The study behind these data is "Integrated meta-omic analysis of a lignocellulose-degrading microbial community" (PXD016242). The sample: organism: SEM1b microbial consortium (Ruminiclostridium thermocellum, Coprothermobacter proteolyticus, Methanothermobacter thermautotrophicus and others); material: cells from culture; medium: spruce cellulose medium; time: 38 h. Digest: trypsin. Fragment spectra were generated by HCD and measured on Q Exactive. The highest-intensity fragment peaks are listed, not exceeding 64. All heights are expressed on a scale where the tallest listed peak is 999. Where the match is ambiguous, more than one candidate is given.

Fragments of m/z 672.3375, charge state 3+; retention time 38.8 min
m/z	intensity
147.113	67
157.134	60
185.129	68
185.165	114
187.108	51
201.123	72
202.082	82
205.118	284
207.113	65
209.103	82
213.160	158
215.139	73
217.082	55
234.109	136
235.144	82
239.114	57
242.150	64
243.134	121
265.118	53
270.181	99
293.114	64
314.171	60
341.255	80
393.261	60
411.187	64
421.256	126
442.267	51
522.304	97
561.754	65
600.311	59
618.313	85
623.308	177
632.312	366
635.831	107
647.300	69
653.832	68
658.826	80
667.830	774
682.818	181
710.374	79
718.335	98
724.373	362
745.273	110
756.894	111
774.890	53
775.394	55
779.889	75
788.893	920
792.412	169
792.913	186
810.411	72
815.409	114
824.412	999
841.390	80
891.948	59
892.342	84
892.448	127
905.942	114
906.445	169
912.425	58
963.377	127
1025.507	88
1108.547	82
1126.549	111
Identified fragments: 157.13 -> int AL-CO, 185.13 -> int AL, 185.17 -> a2, 187.11 -> y2-H2O, 205.12 -> y2, 209.10 -> int AH, 213.16 -> b2, 215.14 -> int LT, 239.11 -> int HT, 243.13 -> int IE, 314.17 -> int AIE, 393.26 -> a4, 421.26 -> b4, 522.30 -> b5, 623.31 -> b12-H2O++, 632.31 -> b12++, 658.83 -> b13-H2O++, 667.83 -> b13++, 724.37 -> b14++, 779.89 -> b15-H2O++, 788.89 -> b15++, 815.41 -> b16-H2O++, 824.41 -> b16++, 841.39 -> b8, 905.94 -> b17++, 906.45 -> b17++ M+1, 912.43 -> b9, 1025.51 -> b10, 1108.55 -> b11-H2O, 1126.55 -> b11
Putative IDs:
* LVAHTGM(+15.99)DALTHAIEAYVS	99%
Chemical formula: C88H139N23O29S | Calculated mass: 2013.9830 Da | Precursor error: +3.8 ppm | Matched intensity: 67% | Organism: Tepidimicrobium xylanilyticum | Residues whose order the peaks leave open: L1-V2, A3-H4, G6-D8, V18-S19